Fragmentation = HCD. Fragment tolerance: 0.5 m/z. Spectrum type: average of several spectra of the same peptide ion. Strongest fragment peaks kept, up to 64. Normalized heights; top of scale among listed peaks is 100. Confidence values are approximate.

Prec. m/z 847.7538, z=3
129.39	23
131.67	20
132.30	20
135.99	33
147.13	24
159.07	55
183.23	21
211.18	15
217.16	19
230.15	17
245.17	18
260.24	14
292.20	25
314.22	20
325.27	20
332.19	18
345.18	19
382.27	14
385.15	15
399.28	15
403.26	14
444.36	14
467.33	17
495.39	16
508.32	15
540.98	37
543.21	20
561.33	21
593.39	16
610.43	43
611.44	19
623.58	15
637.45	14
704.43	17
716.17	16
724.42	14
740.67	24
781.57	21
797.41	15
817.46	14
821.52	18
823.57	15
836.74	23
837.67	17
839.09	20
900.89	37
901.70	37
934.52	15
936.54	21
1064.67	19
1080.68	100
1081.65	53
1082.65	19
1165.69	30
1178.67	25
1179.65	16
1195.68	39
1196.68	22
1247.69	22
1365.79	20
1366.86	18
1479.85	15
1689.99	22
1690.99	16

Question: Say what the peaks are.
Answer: 135.99 immonium Y, 147.13 y1, 159.07 b2, 230.15 b3, 260.24 y2, 314.22 y3-NH3, 345.18 b4, 444.36 y4, 540.98 y10++, 543.21 b6-H2O, 561.33 b6, 704.43 y19+++, 724.42 b7, 740.67 y14++, 781.57 y7, 797.41 y15++, 821.52 b16-H2O++, 836.74 y16-H2O++, 1080.68 y10, 1081.65 y10 M+1, 1178.67 y11-NH3, 1179.65 y11-NH3 M+1, 1195.68 y11, 1196.68 y11 M+1, 1365.79 y13, 1366.86 y13 M+1, 1479.85 y14, 1689.99 y16, 1690.99 y16 M+1

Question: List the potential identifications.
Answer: SAADSEYQPLNGLDPTTHAELALK (very high, 99%)

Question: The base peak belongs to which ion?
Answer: The peak at m/z 1080.68 is assigned to y10, which represents the last 10 residues (PTTHAELALK), charge 1+.

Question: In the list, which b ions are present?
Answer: b2, b3, b4, b6 and b7.

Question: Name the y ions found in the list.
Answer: y1, y2, y4, y7, y10, y11, y13, y14, y15, y16 and y19.

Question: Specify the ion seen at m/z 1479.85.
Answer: The identity of the m/z 1479.85 peak is y14: the last 14 residues (NGLDPTTHAELALK), charge 1+.